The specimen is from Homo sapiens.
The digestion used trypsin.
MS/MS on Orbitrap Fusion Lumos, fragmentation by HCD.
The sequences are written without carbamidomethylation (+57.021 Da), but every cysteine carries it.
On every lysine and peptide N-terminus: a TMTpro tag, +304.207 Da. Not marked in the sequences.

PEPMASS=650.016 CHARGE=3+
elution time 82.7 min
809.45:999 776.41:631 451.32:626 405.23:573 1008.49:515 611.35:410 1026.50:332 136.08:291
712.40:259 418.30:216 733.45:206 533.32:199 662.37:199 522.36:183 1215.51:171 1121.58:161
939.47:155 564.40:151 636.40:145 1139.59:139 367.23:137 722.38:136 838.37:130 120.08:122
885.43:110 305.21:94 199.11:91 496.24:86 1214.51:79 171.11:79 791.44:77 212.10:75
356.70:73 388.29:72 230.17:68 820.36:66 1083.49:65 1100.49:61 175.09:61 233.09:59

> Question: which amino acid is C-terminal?
Lysine, symbol K.

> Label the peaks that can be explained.
imm Y at 136.08, int PT-CO at 171.11, int PT at 199.11, tag ion at 305.21, y3^2+ at 356.70, y4^2+ at 405.23, b1 at 418.30, y1 at 451.32, b2 at 533.32, y2 at 611.35, b3 at 662.37, y3 at 712.40, b4 at 776.41, y4-H2O at 791.44, y4 at 809.45, b5 at 939.47, b6-H2O at 1008.49, b6 at 1026.50, b7-H2O at 1121.58, b7 at 1139.59

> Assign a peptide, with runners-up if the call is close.
IDENYSLPTCK
Confidence: high

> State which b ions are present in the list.
b1, b2, b3, b4, b5, b6 and b7.

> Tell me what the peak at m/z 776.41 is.
m/z 776.41 is identified as b4, representing the first 4 residues (IDEN), charge 1+.

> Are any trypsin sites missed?
Missed sites: 0.